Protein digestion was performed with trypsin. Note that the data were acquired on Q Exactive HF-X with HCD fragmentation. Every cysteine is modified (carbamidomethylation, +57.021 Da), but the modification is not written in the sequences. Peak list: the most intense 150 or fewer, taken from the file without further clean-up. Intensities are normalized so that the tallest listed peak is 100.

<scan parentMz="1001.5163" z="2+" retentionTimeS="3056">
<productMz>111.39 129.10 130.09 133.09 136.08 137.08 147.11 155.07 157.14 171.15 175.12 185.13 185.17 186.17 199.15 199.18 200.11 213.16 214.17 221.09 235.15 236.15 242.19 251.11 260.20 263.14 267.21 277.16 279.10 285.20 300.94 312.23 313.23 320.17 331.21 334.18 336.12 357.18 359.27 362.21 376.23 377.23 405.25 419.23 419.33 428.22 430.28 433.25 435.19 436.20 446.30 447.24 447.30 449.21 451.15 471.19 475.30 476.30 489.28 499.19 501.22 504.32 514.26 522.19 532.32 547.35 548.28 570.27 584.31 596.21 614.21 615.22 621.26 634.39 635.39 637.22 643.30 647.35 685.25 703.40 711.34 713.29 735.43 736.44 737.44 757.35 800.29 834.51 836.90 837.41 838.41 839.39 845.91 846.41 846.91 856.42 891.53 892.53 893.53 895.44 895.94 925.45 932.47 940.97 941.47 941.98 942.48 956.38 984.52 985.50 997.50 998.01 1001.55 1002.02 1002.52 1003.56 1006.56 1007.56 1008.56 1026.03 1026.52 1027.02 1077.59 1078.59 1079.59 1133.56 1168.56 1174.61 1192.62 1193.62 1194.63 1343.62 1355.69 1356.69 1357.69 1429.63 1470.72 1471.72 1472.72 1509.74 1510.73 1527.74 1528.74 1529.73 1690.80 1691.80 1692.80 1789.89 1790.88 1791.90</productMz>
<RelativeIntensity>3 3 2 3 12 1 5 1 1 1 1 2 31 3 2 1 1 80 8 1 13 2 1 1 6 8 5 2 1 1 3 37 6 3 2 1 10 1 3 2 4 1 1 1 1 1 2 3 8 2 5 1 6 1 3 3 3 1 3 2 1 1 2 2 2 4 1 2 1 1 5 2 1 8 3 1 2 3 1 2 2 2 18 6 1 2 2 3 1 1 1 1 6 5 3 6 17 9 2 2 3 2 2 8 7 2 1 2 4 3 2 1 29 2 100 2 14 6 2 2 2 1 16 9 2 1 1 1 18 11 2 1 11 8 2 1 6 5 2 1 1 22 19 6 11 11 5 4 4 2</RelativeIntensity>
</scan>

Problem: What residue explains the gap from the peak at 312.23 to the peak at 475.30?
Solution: The distance between the peaks is 163.07, which fits the residue mass of tyrosine (Y), 163.06.

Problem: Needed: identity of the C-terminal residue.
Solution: Lysine, written K.

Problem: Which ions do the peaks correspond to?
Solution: y1-H2O (129.10), y1-NH3 (130.09), Imm-Y (136.08), Imm-Y isotope (137.08), y1 (147.11), int(VV-CO) (171.15), a2 (185.17), a2 isotope (186.17), int(VV) (199.15), b2 (213.16), b2 isotope (214.17), int(YG) (221.09), int(VY-CO) (235.15), int(VY-CO) isotope (236.15), y2-H2O (242.19), int(DY-CO) (251.11), y2 (260.20), int(VY) (263.14), int(DY) (279.10), b3 (312.23), b3 isotope (313.23), int(VYG) (320.17), int(YGD) (336.12), y3 (359.27), int(VVY) (362.21), int(VVYG) (419.23), int(VYGD) (435.19), int(VYGD) isotope (436.20), y4 (446.30), a4 (447.30), int(GDYD) (451.15), b4 (475.30), b4 isotope (476.30), int(YGDY) (499.19), a5 (504.32), b5 (532.32), y5 (547.35), y6 (634.39), y6 isotope (635.39), b6 (647.35), y7 (735.43), y7 isotope (736.44), y7 2nd isotope (737.44), y8 (834.51), y16-H2O++ (836.90), y16++ (845.91), y16++ isotope (846.41), y16++ 2nd isotope (846.91), y9 (891.53), y9 isotope (892.53), y9 2nd isotope (893.53), y17++ (895.44), y17++ isotope (895.94), b8 (925.45), y10 (1006.56), y10 isotope (1007.56), y10 2nd isotope (1008.56), y11 (1077.59), y11 isotope (1078.59), y11 2nd isotope (1079.59), y12-H2O (1174.61), y12 (1192.62), y12 isotope (1193.62), y12 2nd isotope (1194.63), y13 (1355.69), y13 isotope (1356.69), y13 2nd isotope (1357.69), y14 (1470.72), y14 isotope (1471.72), y14 2nd isotope (1472.72), y15-H2O (1509.74), y15 (1527.74), y15 isotope (1528.74), y15 2nd isotope (1529.73), y16 (1690.80), y16 isotope (1691.80), y16 2nd isotope (1692.80), y17 (1789.89), y17 isotope (1790.88)

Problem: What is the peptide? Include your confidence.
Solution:
* IVVYGDYDADGVTSTSVLK (99%)

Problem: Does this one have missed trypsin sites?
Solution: None.

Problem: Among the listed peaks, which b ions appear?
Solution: b2, b3, b4, b5, b6 and b8.

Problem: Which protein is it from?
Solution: Single-stranded-DNA-specific exonuclease RecJ (recJ, A0AAW9JRD0, Carnobacterium maltaromaticum), residues 85 to 103.

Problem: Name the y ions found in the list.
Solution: y1, y2, y3, y4, y5, y6, y7, y8, y9, y10, y11, y12, y13, y14, y15, y16 and y17.